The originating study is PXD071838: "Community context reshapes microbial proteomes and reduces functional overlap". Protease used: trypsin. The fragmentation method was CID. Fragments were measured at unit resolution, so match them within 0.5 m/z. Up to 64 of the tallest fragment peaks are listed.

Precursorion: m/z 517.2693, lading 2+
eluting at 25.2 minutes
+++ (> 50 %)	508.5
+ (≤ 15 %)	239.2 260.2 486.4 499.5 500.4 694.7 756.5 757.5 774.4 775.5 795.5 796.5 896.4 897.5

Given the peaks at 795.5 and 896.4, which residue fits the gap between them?
Subtraction gives 100.9, which matches the residue mass of threonine (T) (101.0).

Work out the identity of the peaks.
y2 at 260.2, y7 at 795.5, y8 at 896.4, b2 at 239.2, b7 at 774.4, b7-H2O at 756.5, precursor-H2O^2 at 508.5, b7-H2O iso1 at 757.5, b7 iso1 at 775.5, y7 iso1 at 796.5, y8 iso1 at 897.5

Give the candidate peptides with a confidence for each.
  HTTFGTELK [99%]

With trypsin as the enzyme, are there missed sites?
None present.

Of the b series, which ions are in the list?
b2 and b7.